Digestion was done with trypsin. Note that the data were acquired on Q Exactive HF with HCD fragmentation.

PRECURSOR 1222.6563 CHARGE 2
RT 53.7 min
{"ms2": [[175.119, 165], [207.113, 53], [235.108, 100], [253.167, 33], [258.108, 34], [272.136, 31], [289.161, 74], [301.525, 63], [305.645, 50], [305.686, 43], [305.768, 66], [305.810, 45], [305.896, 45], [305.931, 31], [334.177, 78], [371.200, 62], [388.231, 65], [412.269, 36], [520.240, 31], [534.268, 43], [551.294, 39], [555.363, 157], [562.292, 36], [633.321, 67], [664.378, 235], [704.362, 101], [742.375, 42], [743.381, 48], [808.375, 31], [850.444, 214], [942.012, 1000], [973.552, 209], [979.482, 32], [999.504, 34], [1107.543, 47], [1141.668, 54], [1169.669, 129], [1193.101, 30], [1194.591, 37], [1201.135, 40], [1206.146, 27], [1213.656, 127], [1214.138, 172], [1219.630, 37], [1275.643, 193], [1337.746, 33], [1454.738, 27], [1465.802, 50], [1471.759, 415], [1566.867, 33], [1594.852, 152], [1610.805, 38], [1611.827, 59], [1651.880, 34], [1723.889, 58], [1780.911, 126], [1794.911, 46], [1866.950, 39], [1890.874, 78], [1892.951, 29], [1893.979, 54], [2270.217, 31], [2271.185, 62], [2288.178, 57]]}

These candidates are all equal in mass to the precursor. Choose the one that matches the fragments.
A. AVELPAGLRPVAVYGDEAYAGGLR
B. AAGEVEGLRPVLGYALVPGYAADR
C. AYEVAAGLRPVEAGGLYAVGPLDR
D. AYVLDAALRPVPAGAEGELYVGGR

Option D. Looking at matched b and y ions, we get 2 for A, 2 for B, 3 for C and 25 for D.

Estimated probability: 99%
Ion assignments: 175.119 (y1), 289.161 (y3), 388.231 (y4), 551.294 (y5), 664.378 (y6), 850.444 (y8), 979.482 (y9), 1107.543 (y11), 1275.643 (y13), 1471.759 (y15), 942.012 (y19++), 235.108 (b2), 334.177 (b3), 562.292 (b5), 633.321 (b6), 704.362 (b7), 973.552 (b9), 1169.669 (b11), 1337.746 (b13), 1465.802 (b15), 1594.852 (b16), 1651.880 (b17), 1780.911 (b18), 1893.979 (b19), 2270.217 (b23), 272.136 (y3-NH3), 371.200 (y4-NH3), 534.268 (y5-NH3), 1454.738 (y15-NH3), 1610.805 (y16-NH3), 1723.889 (y17-NH3), 207.113 (a2), 1141.668 (a11), 1566.867 (a16), 1213.656 (prec-H2O++), 1214.138 (prec-NH3++), 258.108 (internal DAA), 412.269 (internal AALR)